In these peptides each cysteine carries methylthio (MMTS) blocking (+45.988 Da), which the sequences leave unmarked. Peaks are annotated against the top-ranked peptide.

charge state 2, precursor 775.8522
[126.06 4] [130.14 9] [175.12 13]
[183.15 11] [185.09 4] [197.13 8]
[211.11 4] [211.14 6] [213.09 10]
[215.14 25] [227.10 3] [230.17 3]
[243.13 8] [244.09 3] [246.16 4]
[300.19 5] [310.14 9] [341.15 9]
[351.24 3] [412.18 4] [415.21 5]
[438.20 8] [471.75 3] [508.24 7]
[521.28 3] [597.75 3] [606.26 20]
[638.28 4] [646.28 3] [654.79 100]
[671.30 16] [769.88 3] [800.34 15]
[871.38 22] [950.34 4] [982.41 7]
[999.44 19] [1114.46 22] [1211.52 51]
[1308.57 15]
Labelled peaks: 175.12 (y1 +R) | 246.16 (y2 +A) | 508.24 (y4 +CI) | 671.30 (y5 +Y) | 800.34 (y6 +E) | 871.38 (y7 +A) | 999.44 (y8 +Q) | 1114.46 (y9 +D) | 1211.52 (y10 +P) | 606.26 (y10++) | 1308.57 (y11 +P) | 654.79 (y11++) | 243.13 (b2 +EL) | 982.41 (y8-NH3) | 597.75 (y10-NH3++) | 215.14 (a2) | 183.15 (int. LP-CO) | 185.09 (int. PD-CO) | 211.14 (int. LP) | 213.09 (int. PD) | 244.09 (int. DQ) | 310.14 (int. PPD) | 341.15 (int. PDQ) | 412.18 (int. PDQA) | 438.20 (int. PPDQ) | 638.28 (int. PPDQAE)
Peptide call: ELPPDQAEYCIAR
Match confidence: firm
Modified residues: only the fixed ones
Molecular formula: C66H103N17O22S2
Monoisotopic mass: 1549.6905 Da
Error: -0.4 ppm
Explained intensity: 87%
Bonds covered: 10 of 12
Observed mass: 1549.690 Da
Residues whose order the peaks leave open: E1-L2, C10-I11

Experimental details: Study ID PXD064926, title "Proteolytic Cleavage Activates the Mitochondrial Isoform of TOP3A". The sample analysed here came from Homo sapiens. The proteins were cleaved with trypsin. Fragmentation = HCD.